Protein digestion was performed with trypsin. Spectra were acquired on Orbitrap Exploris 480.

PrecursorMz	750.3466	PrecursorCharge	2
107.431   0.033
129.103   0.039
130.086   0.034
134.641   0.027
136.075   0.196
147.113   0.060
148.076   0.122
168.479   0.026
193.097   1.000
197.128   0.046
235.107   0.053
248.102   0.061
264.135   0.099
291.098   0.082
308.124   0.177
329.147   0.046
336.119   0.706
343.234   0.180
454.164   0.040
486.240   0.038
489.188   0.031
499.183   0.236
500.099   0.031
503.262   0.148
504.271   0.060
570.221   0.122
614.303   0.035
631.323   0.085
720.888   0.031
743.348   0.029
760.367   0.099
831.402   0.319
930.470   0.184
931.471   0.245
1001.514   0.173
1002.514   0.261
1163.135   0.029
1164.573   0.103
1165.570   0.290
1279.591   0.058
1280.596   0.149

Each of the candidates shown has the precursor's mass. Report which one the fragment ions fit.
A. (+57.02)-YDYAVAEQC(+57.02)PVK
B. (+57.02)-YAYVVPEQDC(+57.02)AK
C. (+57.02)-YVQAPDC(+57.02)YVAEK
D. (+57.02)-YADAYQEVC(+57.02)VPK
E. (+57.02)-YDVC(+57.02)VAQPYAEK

Option A: (+57.02)-YDYAVAEQC(+57.02)PVK. How many b and y ions match? 13 for A, 2 for B, 2 for C, 4 for D and 4 for E.

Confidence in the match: 85%
Annotated peaks:
129.103  y1-H2O
130.086  y1-NH3
136.075  imm(Y)
147.113  y1
193.097  a1
197.128  internal PV
235.107  internal YA
308.124  a2
329.147  internal AEQ
336.119  b2
343.234  y3
486.240  y4-NH3
499.183  b3
503.262  y4
570.221  b4
614.303  y5-NH3
631.323  y5
760.367  y6
831.402  y7
930.470  y8
1001.514  y9
1164.573  y10
1279.591  y11